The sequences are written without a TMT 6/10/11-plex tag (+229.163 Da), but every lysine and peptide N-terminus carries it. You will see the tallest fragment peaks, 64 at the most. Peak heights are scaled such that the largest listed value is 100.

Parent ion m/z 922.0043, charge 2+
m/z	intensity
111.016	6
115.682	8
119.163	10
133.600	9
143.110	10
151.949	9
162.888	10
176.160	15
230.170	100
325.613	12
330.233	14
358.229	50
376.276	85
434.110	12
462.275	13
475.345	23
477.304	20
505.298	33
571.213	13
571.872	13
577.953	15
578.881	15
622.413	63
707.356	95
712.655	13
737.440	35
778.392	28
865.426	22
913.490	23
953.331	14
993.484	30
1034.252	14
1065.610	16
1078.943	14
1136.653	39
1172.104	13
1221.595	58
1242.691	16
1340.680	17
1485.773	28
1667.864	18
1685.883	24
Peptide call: QFSDASQLDFVK, 0.99
PTMs: only the fixed ones; Chemical formula: C78[13C]8H133N17[15N]2O25; Calculated mass: 1841.9929 Da; Mass error: +0.6 ppm; Matched intensity: 71%; Bonds covered: 10 of 11
Peak annotations:
whole tag	230.170
a1	330.233
b1	358.229
y1	376.276
y2	475.345
a2	477.304
b2	505.298
y3	622.413
b4	707.356
y4	737.440
b5	778.392
b6	865.426
parent-NH3²⁺	913.490
b7	993.484
y7	1065.610
y8	1136.653
b9	1221.595
y11	1485.773

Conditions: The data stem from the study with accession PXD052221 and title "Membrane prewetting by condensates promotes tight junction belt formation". Sampled organism(s): Canis lupus familiaris. Sample details: strain: MDCK-II. The proteins had been digested by trypsin. Run on Orbitrap Fusion Lumos.